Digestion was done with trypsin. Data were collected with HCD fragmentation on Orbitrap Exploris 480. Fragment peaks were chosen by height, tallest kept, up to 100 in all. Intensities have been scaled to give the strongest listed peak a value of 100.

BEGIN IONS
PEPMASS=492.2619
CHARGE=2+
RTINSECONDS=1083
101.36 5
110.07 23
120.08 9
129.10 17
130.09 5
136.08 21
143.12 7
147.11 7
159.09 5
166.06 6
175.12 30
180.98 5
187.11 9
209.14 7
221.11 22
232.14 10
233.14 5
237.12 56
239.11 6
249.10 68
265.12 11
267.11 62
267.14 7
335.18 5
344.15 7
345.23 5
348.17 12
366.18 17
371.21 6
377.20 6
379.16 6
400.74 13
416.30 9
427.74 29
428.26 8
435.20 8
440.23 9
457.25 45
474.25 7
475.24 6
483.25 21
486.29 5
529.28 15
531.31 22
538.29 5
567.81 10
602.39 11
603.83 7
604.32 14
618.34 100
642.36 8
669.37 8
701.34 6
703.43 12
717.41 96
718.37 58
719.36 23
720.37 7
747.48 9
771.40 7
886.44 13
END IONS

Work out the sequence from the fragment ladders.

Precursor: m/z 492.2619; charge: 2+; neutral mass: 982.509 Da.

The y series is read from the C-terminus and starts from water plus a proton (19.018):
y1 175.12: +156.10 = R
y2 232.14: +57.02 = G
y3 345.23: +113.09 = L/I
y4 531.31: +186.08 = W
y5 618.34: +87.03 = S
y6 717.41: +99.07 = V
The whole peptide (MH+) lies 266.11 above the last y ion, matching a gap consistent with E + H

b series, reading in from the N-terminus, initial value a proton (1.007):
b2 267.11: +266.10 = a gap consistent with E + H
b3 366.18: +99.07 = V

So far the sequence reads <gap 266.10>VSWLGR, with masses in place of the unread parts. L = Leu or Ile.

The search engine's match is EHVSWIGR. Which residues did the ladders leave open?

The gap of 266.10 is EH, calculated 266.102.
Total: 982.498 Da calculated, 982.509 Da from the precursor.

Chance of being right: 99%
Matched peaks: 110.07 imm H, 159.09 imm W, 175.12 y1, 187.11 internal-VS, 232.14 y2, 239.11 a2, 249.10 b2-H2O, 267.11 b2, 345.23 y3, 348.17 b3-H2O, 366.18 b3, 427.74 y7^2, 435.20 b4-H2O, 483.25 p-H2O^2, 531.31 y4, 618.34 y5, 717.41 y6